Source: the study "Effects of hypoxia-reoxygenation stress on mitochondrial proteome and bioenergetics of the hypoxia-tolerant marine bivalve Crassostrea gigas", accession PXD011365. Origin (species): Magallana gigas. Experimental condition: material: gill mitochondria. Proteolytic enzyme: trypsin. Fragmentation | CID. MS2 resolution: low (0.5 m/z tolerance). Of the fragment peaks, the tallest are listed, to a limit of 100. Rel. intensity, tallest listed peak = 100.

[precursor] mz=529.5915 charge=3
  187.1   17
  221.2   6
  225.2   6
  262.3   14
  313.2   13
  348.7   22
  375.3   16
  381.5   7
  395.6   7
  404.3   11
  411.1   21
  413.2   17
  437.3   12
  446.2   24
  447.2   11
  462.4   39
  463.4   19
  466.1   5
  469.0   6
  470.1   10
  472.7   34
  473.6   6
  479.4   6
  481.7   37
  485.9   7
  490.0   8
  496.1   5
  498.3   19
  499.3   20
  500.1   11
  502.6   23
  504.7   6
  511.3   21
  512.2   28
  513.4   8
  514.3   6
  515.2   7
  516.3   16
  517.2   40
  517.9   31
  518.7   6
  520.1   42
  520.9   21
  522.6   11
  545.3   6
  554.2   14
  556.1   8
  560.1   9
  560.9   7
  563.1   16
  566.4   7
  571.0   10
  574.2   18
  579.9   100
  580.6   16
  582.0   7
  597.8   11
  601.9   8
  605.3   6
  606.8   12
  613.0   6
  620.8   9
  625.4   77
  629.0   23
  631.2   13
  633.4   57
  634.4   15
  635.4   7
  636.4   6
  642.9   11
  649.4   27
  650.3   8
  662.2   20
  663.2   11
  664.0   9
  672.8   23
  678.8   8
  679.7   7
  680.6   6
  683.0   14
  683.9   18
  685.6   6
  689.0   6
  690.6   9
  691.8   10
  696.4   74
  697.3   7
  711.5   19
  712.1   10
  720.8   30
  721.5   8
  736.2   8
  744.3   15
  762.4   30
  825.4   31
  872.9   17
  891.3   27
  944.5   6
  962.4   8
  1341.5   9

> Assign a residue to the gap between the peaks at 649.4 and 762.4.
The spacing of 113.0 matches leucine or isoleucine (L/I), whose residue mass is 113.1.

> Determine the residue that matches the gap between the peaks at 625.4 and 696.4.
The residue matching the gap of 71.0 is alanine (A), residue mass 71.0.

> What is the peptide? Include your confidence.
ELGEYGLEAYSEVK [99%]

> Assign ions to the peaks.
y10++ 579.9; y5 625.4; y6 696.4; y4 462.4; b9++ 481.7; b9-H2O++ 472.7; y7 825.4; b7 762.4; b6 649.4; b8++ 446.2; y12++ 672.8; y6++ 348.7; b4-H2O 411.1; y9++ 498.3; b5-H2O 574.2; y7++ 413.2; y3 375.3; b6-H2O 631.2; y5++ 313.2; b11++ 606.8; b8-H2O++ 437.3; b11-H2O++ 597.8; y10-H2O++ 571.0; y8++ 470.1; y12-H2O++ 664.0; b6 isotope 650.3; y6 isotope 697.3; b2-H2O 225.2; b9-H2O 944.5

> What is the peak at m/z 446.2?
mz=446.2; ion=b8++; description=the first 8 residues (ELGEYGLE), charge 2+

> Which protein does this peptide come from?
aldehyde dehydrogenase (NAD(+)) (CGI_10012671, K1QNT7), residues 495 to 508; number of other genes with the same peptide: 2.

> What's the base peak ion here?
Ion: y10++. m/z: 579.9. Corresponds to the last 10 residues (YGLEAYSEVK), charge 2+.